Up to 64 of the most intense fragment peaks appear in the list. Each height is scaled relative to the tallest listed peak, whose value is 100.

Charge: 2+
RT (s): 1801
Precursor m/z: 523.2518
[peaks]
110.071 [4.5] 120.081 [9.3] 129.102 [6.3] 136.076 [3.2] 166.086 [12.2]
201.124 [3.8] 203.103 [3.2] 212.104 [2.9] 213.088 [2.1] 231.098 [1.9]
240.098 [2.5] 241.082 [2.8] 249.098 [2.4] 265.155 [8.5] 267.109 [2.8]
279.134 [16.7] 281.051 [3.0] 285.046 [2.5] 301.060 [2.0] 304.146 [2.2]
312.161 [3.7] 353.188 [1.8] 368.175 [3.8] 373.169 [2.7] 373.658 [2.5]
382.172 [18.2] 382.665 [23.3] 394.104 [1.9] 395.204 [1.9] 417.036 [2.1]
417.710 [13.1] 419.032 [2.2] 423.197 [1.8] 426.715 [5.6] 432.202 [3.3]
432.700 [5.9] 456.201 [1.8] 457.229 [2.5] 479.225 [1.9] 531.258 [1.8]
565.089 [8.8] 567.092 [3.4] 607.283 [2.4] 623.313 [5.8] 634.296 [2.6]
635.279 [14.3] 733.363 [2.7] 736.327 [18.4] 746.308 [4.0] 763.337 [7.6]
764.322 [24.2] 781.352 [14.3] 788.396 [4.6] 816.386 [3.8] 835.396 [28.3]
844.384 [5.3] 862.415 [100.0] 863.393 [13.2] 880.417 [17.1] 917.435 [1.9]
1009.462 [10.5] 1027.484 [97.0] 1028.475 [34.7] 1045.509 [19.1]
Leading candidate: QEKEHEVF
Probability: 99%
Modifications: none; Formula: C46H68N12O16; Monoisotopic mass: 1044.4876 Da; Precursor error: +1.4 ppm; Bond coverage: 5 of 7; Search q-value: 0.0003; From protein: DnaJ homolog subfamily A member 2 (DNAJA2, O60884); Location: 253-260
Peak labels: 166.086 (y1); 265.155 (y2); 531.258 (y4); 788.396 (y6); 917.435 (y7); 781.352 (b6); 880.417 (b7); 240.098 (b2-H2O); 241.082 (b2-NH3); 634.296 (b5-H2O); 635.279 (b5-NH3); 763.337 (b6-H2O); 764.322 (b6-NH3); 382.172 (b6-H2O(2+)); 382.665 (b6-NH3(2+)); 863.393 (b7-NH3); 432.202 (b7-NH3(2+)); 249.098 (int. EH-H2O); 267.109 (int. EH); 395.204 (int. KEH); 110.071 (immonium H); 120.081 (immonium F)

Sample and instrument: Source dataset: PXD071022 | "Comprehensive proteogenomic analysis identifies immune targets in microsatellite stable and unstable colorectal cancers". The sample analysed here came from Homo sapiens. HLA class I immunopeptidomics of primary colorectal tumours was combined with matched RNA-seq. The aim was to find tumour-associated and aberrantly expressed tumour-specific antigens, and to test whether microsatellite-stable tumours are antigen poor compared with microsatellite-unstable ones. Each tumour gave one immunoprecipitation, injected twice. No protease was added before measurement. The instrument in this experiment was Orbitrap Ascend.